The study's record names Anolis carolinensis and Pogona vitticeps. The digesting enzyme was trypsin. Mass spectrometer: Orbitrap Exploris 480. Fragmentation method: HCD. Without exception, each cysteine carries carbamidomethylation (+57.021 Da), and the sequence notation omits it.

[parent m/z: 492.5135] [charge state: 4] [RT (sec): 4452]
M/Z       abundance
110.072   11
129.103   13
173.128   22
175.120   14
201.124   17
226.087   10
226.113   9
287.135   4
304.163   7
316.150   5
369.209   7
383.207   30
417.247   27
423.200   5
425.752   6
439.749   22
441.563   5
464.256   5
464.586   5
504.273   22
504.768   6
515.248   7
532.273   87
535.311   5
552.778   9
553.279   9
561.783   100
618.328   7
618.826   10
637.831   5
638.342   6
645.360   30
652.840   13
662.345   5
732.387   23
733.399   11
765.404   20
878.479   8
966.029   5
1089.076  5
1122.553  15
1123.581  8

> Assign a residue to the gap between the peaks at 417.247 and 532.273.
Observed 115.026, residue mass 115.027, matched to aspartate (D).

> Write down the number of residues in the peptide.
16 residues.

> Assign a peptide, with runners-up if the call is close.
HRLQTEIEDLSIDLER - 99%

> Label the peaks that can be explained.
| m/z | ion |
|---|---|
| 110.072 | immonium H |
| 173.128 | int LS-CO |
| 175.120 | y1 |
| 201.124 | int LS |
| 287.135 | y2-NH3 |
| 304.163 | y2 |
| 316.150 | int DLS |
| 383.207 | b6(2+) |
| 417.247 | y3 |
| 439.749 | b7(2+) |
| 441.563 | b11(3+) |
| 504.273 | b8(2+) |
| 515.248 | y4-NH3 |
| 532.273 | y4 |
| 535.311 | b4 |
| 552.778 | b9-H2O(2+) |
| 553.279 | b9-H2O(2+) 13C |
| 561.783 | b9(2+) |
| 618.328 | b10(2+) |
| 618.826 | b10(2+) 13C |
| 645.360 | y5 |
| 652.840 | b11-H2O(2+) |
| 732.387 | y6 |
| 765.404 | b6 |
| 878.479 | b7 |
| 1122.553 | b9 |

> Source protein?
Myosin heavy chain 7B (myh7b, G1KH46, Anolis carolinensis), residues 1429 to 1444 (not unique: other genes encoding it, 1).

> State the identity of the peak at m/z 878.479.
For m/z 878.479, the assignment is b7: the first 7 residues (HRLQTEI), charge 1+.

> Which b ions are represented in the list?
b4, b6, b7, b8, b9, b10 and b11.